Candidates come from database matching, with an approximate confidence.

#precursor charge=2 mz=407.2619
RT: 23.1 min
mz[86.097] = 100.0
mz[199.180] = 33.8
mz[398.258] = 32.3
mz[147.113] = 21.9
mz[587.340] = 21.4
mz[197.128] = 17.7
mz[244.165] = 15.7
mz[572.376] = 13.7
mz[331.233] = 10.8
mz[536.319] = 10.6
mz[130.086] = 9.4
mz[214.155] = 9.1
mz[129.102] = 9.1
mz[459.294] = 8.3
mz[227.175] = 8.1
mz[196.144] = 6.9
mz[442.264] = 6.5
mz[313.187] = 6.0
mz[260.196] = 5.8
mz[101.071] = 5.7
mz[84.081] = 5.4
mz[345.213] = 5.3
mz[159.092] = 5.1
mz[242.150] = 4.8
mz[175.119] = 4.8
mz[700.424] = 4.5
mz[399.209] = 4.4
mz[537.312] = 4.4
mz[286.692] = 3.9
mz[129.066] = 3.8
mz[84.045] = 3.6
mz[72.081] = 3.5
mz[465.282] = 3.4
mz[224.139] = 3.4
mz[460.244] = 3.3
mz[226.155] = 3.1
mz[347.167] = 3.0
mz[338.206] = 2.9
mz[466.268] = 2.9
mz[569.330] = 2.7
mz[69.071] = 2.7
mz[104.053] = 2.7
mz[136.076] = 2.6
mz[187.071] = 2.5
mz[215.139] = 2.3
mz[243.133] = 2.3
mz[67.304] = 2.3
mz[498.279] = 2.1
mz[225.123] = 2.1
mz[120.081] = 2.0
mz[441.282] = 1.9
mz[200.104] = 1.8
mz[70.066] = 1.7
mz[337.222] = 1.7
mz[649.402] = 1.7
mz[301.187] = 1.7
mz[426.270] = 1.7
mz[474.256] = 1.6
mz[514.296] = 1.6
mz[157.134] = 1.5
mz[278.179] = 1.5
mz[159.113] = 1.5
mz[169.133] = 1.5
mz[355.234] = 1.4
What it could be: {"QILQAIK": 0.99}
Mods: none; Formula: C37H68N10O10; Theoretical neutral mass: 812.5120 Da; Explained intensity: 70%; Cleavages seen: 5 of 6; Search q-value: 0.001; From protein: Large ribosomal subunit protein eL6 (NEZAVI_LOCUS12975, A0A9P0HM39); Measured neutral mass: 812.509 Da
Peak labels: y(1) +K 147.113, y(2) +I 260.196, y(3) +A 331.233, y(4) +Q 459.294, y(5) +L 572.376, y(5) 2+ 286.692, b(2) +QI 242.150, b(3) +L 355.234, y(1)-H2O 129.102, y(1)-NH3 130.086, y(4)-H2O 441.282, y(4)-NH3 442.264, y(5)-NH3 2+ 278.179, b(2)-H2O 224.139, b(2)-NH3 225.123, b(3)-H2O 337.222, b(3)-NH3 338.206, b(4)-H2O 465.282, b(4)-NH3 466.268, b(5)-H2O 536.319, b(6)-H2O 649.402, a(1) 101.071, a(2) 214.155, precursor-H2O 2+ 398.258, IL-CO internal 199.180, QA internal 200.104, IL internal 227.175, LQA internal 313.187, ILQA internal 426.270, Imm-Q-NH3 84.045, Imm-K-NH3 84.081, Imm-L/I 86.097

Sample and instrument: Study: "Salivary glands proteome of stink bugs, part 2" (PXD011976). The sample originates from Nezara viridula. Experimental condition: material: salivary glands; sex and stage: mature female; extract: soluble protein extract, trypsin digest. Protein cleavage by trypsin. Mass spectrometer used: Q Exactive Plus.